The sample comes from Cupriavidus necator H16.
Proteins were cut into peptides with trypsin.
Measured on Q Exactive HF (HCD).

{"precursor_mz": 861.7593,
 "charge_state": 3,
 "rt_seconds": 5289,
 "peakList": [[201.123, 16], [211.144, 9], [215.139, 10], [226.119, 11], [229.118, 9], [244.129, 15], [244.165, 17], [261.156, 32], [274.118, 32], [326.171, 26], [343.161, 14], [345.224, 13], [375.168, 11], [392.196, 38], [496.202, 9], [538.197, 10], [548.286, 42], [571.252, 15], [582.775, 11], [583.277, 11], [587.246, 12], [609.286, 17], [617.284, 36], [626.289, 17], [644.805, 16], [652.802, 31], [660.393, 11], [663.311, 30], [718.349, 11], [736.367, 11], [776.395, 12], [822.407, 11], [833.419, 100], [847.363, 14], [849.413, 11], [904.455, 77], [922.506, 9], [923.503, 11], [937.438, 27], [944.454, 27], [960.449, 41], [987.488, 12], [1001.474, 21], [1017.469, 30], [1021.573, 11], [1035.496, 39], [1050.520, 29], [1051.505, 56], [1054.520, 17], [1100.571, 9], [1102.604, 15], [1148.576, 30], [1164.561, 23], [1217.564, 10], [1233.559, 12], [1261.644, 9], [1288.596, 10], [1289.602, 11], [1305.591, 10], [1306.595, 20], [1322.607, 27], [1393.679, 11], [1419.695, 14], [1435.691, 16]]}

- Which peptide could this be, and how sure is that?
  DPLM(+15.99)NPYLGFSALLMAGLDGVMNK
Posterior probability: 98%

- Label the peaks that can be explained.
  201.123 (int. LD-CO) | 211.144 (int. PL) | 229.118 (int. LD) | 244.129 (y2-NH3) | 261.156 (y2) | 326.171 (b3) | 343.161 (int. GLDG) | 375.168 (y3-NH3) | 392.196 (y3) | 548.286 (y5) | 587.246 (b5) | 663.311 (y6) | 776.395 (y7) | 833.419 (y8) | 847.363 (b7) | 904.455 (y9) | 960.449 (b8) | 1017.469 (b9) | 1035.496 (y10) | 1148.576 (y11) | 1233.559 (b11-H2O) | 1305.591 (b12-NH3) | 1322.607 (b12) | 1435.691 (b13)

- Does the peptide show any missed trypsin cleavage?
  No missed cleavages.

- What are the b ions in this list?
  b3, b5, b7, b8, b9, b12 and b13.

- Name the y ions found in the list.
  y2, y3, y5, y6, y7, y8, y9, y10 and y11.